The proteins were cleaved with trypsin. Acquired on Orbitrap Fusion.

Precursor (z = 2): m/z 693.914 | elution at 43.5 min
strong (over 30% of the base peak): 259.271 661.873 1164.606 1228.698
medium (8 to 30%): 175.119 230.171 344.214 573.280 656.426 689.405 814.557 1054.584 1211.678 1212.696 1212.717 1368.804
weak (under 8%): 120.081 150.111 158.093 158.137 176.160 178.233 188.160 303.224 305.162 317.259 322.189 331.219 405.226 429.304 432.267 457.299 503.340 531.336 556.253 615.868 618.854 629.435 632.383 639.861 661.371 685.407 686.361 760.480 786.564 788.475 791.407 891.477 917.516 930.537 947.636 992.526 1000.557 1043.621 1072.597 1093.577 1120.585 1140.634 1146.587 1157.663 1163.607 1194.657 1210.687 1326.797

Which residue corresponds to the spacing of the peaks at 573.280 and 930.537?
The distance between the peaks is 357.257, which fits the residue mass of lysine (K) with a TMT 6/10/11-plex tag, 357.258.

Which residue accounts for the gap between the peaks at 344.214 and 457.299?
The residue mass of leucine or isoleucine (L/I) is 113.084, which matches the gap of 113.085.

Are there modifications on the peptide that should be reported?
Yes. Reportable: a TMT 6/10/11-plex tag on the N-terminus and a TMT 6/10/11-plex tag on K3.

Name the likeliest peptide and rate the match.
[+229.1629]-NLK[+229.1629]PWDR
Estimated confidence: highly likely
Other contenders: nothing close

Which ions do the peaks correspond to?
175.119 (y(1) +R), 573.280 (y(4) +PWD), 930.537 (y(5) +K[+229.1629]), 1043.621 (y(6) +L), 344.214 (b(1) +[+229.1629]-N), 457.299 (b(2) +L), 814.557 (b(3) +K[+229.1629]), 1212.717 (b(6) +PWD), 158.093 (y(1)-NH3), 556.253 (y(4)-NH3), 429.304 (a(2)), 786.564 (a(3)), 685.407 (prec-NH3++), 230.171 (intact tag)

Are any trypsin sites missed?
The peptide contains none.

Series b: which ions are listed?
b1, b2, b3 and b6.

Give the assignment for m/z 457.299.
The signal at m/z 457.299 corresponds to b(2), namely the first 2 residues (NL), charge 1+.